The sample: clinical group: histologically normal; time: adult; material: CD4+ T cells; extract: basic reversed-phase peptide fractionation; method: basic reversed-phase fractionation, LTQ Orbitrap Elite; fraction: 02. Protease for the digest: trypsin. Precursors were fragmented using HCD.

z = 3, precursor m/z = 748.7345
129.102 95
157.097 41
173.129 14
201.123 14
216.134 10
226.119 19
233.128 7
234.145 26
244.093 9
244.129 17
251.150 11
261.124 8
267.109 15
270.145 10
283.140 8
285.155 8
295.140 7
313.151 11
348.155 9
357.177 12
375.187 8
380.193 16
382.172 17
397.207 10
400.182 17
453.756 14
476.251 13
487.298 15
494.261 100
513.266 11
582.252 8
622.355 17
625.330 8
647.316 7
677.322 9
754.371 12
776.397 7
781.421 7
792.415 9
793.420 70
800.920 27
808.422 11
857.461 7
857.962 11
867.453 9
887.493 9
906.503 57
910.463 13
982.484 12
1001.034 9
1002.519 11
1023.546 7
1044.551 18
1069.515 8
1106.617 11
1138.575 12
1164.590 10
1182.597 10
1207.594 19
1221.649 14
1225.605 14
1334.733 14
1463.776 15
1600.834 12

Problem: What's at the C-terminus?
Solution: Lysine [K].

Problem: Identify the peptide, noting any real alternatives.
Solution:
1. [+43.0058]-LSSSIIHEIDSILGNKPYSK (confidence 99%)

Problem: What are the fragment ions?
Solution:
494.261 y4
129.102 a1
793.420 y7
906.503 y8
157.097 b1
800.920 y14++
234.145 y2
1207.594 b11-H2O
226.119 b2-H2O
1044.551 y19++
244.129 b2
400.182 b4-H2O
622.355 y5
380.193 internal IHE
1463.776 y13
267.109 internal HE
1225.605 b11
453.756 y8++
1334.733 y12
201.123 internal SI
1221.649 y11
173.129 internal SI-CO
476.251 y4-H2O
910.463 b8
1138.575 b10
1600.834 y14
313.151 b3-H2O
251.150 internal IH
1106.617 y10
857.962 y15++ 13C
513.266 b5-H2O
216.134 a2
397.207 y3
348.155 internal PYS
1001.034 y18++
867.453 b16-NH3++
261.124 internal PY
375.187 internal SSSI
285.155 internal LGN
857.461 y15++
776.397 y7-NH3
1023.546 b9
233.128 internal PY-CO
781.421 b7

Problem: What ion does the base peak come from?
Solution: The signal at m/z 494.261 corresponds to y4, namely the last 4 residues (PYSK), charge 1+.

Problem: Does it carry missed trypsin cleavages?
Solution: Zero.

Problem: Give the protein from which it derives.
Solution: Voltage-gated potassium channel subunit beta-2 (KCNAB2, Q13303), residues 343 to 362.

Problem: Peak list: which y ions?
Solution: y2, y3, y4, y5, y7, y8, y10, y11, y12, y13, y14, y15, y18 and y19.